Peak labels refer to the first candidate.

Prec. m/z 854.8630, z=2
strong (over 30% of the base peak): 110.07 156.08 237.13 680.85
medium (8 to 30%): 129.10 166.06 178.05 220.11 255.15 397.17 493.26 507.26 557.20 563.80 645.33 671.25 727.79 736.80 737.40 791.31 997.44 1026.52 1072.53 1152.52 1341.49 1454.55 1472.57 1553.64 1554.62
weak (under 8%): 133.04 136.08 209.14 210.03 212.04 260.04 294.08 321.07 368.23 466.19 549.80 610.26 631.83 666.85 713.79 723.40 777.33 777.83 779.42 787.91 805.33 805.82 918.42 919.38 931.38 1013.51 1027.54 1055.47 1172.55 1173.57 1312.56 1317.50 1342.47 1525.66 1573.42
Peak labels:
156.08 → y1 +H
255.15 → y2 +V
368.23 → y3 +L
918.42 → y8
1055.47 → y9 +H
1152.52 → y10 +P
1312.56 → y11 +C(+57.02)
1472.57 → y12 +C(+57.02)
736.80 → y12²⁺
805.33 → y13²⁺ +H
237.13 → b2 +VH
397.17 → b3 +C(+57.02)
557.20 → b4 +C(+57.02)
791.31 → b6 +PH
919.38 → b8 +GA
1341.49 → b11 +FC(+57.02)D
671.25 → b11²⁺
1454.55 → b12 +L
727.79 → b12²⁺
1553.64 → b13 +V
777.33 → b13²⁺
209.14 → a2
321.07 → int. C(+57.02)C(+57.02)
110.07 → imm(H)
133.04 → imm(C(cam))
777.83 → b13²⁺ 13C
Peptide candidates:
- VHC(+57.02)C(+57.02)PHGAFC(+57.02)DLVH [0.99]
Precursor error: +2.7 ppm; Explained intensity: 55%; Protein: Progranulin (GRN, P28799); Residues: 162-175; Taxon: Homo sapiens; Neutral mass: 1707.711 Da

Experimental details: organism=Homo sapiens. The fragments were produced by HCD.